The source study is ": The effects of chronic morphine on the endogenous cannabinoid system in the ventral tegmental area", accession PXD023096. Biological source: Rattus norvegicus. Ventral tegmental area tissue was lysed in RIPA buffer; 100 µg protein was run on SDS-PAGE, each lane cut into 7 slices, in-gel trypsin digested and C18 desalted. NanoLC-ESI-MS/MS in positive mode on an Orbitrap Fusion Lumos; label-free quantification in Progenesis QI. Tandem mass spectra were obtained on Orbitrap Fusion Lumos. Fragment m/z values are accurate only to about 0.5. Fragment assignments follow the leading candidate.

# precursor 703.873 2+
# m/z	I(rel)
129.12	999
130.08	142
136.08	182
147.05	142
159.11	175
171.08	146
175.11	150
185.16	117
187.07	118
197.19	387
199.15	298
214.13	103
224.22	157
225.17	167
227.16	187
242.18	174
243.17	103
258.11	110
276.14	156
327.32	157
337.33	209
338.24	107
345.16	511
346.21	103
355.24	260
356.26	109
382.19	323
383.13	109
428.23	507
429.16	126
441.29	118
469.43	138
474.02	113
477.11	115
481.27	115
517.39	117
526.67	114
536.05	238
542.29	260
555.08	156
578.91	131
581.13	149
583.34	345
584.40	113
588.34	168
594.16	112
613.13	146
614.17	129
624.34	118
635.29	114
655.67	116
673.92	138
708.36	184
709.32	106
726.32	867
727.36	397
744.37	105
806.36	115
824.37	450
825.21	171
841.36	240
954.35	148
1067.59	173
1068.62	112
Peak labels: 147.05 [y1 +K], 345.16 [y3 +PT], 824.37 [y7], 526.67 [y9^2 +LD], 242.18 [b2 +KL], 355.24 [b3 +L], 583.34 [b5 +LD], 129.12 [y1-H2O], 428.23 [y4-H3PO4], 542.29 [y5-H3PO4], 726.32 [y7-H3PO4], 806.36 [y7-H2O], 841.36 [y8-H3PO4], 1067.59 [y10-H3PO4], 224.22 [b2-H2O], 225.17 [b2-NH3], 337.33 [b3-H2O], 214.13 [a2], 327.32 [a3], 429.16 [y4-H3PO4 isotope], 584.40 [b5 isotope], 825.21 [y7 isotope], 1068.62 [y10-H3PO4 isotope]
Putative IDs:
  KLLLDPSNT[Phospho]PTK (confidence 90%)
  KLLLDPS[Phospho]NTPTK (confidence 5%)
Modified residues: phosphorylation on T9; Intensity explained: 50%; Species: Rattus norvegicus; Stretches of unproven order: K1-L2, L4-D5, P6-T9, P10-T11